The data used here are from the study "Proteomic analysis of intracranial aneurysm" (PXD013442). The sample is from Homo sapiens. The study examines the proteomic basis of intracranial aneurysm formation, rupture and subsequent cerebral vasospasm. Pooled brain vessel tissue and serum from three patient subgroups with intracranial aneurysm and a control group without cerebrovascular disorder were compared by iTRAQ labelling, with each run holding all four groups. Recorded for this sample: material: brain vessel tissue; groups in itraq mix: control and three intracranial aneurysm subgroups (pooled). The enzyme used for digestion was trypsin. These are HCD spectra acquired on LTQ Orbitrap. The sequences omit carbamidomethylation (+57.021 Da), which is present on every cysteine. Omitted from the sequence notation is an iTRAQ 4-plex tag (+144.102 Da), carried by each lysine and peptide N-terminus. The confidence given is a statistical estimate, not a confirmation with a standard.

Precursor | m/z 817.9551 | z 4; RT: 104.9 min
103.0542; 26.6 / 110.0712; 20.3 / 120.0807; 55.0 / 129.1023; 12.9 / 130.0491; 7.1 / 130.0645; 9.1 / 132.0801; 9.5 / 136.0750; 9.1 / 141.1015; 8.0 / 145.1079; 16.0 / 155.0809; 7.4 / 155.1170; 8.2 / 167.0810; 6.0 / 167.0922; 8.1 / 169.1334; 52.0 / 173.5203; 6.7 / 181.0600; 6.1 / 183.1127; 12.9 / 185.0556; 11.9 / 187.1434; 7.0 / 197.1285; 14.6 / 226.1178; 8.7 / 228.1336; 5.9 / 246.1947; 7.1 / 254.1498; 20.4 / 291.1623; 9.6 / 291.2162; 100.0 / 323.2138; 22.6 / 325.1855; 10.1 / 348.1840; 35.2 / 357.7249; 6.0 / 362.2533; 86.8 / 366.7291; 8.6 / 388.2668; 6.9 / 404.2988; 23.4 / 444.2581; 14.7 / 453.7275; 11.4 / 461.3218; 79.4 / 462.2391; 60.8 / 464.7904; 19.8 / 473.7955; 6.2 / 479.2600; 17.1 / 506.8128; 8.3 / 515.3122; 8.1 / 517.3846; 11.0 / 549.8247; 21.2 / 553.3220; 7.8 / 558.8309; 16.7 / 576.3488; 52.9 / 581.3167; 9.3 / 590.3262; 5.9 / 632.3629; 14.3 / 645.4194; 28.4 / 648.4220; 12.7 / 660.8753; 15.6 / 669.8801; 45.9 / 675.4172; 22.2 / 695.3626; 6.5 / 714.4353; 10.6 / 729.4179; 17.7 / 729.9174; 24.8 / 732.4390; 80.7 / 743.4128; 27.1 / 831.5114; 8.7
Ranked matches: {"KLDSLTTSFGFPVGAATLVDEVGVDVAK": "90%"}
Modifications: only the fixed ones; Elemental formula: C140[13C]9H242N33[15N]3O45; Calculated monoisotopic mass: 3267.7968 Da; Error: -1.7 ppm; Share of listed intensity explained: 57%; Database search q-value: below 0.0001; Order not shown by the fragments: K1-D3, L5-T6, T7-G10, P12-E21, V22-G23
Peaks accounted for: 291.2162 y_1; 362.2533 y_2; 461.3218 y_3; 576.3488 y_4; 675.4172 y_5; 831.5114 y_7; 645.4194 b_3; 323.2138 b_3^2; 366.7291 b_4^2; 473.7955 b_6^2; 669.8801 b_10^2; 743.4128 b_11^2; 714.4353 b_4-H2O; 357.7249 b_4-H2O^2; 464.7904 b_6-H2O^2; 515.3122 b_7-H2O^2; 558.8309 b_8-H2O^2; 632.3629 b_9-H2O^2; 660.8753 b_10-H2O^2; 169.1334 internal-PV-CO; 197.1285 internal-PV; 228.1336 internal-VGA; 254.1498 internal-PVG; 325.1855 internal-PVGA; 120.0807 Imm-F; 145.1079 tag ion